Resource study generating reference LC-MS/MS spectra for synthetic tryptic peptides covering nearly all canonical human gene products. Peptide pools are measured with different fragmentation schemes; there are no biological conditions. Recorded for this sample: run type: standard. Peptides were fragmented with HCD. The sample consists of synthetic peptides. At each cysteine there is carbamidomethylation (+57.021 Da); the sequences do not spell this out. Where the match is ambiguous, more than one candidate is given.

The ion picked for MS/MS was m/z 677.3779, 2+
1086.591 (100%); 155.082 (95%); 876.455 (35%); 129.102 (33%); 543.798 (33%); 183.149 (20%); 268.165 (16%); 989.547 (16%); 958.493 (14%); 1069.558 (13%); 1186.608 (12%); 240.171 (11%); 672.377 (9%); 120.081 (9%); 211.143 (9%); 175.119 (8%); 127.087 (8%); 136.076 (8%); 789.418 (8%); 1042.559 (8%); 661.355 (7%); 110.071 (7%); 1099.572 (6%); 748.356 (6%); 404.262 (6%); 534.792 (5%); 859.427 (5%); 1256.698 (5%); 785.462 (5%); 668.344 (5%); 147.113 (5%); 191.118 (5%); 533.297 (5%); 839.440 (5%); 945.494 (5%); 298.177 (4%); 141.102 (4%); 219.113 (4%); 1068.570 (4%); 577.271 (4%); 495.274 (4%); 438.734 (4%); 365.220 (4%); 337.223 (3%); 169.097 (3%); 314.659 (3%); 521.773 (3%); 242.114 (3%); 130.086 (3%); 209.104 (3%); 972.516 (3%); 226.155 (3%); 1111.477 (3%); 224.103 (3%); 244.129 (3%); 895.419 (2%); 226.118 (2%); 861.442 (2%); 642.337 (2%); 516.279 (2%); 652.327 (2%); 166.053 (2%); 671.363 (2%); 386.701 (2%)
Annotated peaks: {"147.113": "y(1) +K", "404.262": "y(3) +RT", "661.355": "y(5) +QE", "789.418": "y(6) +Q", "876.455": "y(7) +S", "438.734": "y(7)(2+)", "989.547": "y(8) +L", "495.274": "y(8)(2+)", "1086.591": "y(9) +P", "543.798": "y(9)(2+)", "1256.698": "y(11) +GI", "155.082": "b(2) +PG", "268.165": "b(3) +I", "365.220": "b(4) +P", "129.102": "y(1)-H2O", "130.086": "y(1)-NH3", "516.279": "y(4)-NH3", "386.701": "y(6)-NH3(2+)", "859.427": "y(7)-NH3", "972.516": "y(8)-NH3", "1068.570": "y(9)-H2O", "1069.558": "y(9)-NH3", "534.792": "y(9)-H2O(2+)", "127.087": "a(2)", "240.171": "a(3)", "337.223": "a(4)", "183.149": "IP-CO internal", "211.143": "IP internal", "298.177": "PLS internal"}
Best hit: PGIPLSQQERTK (99%)
Modified residues: none; Chemical formula: C58H100N18O19; Theoretical neutral mass: 1352.7412 Da; Error: +0.0 ppm; Share of listed intensity explained: 73%; Stretches of unproven order: Q8-E9, R10-T11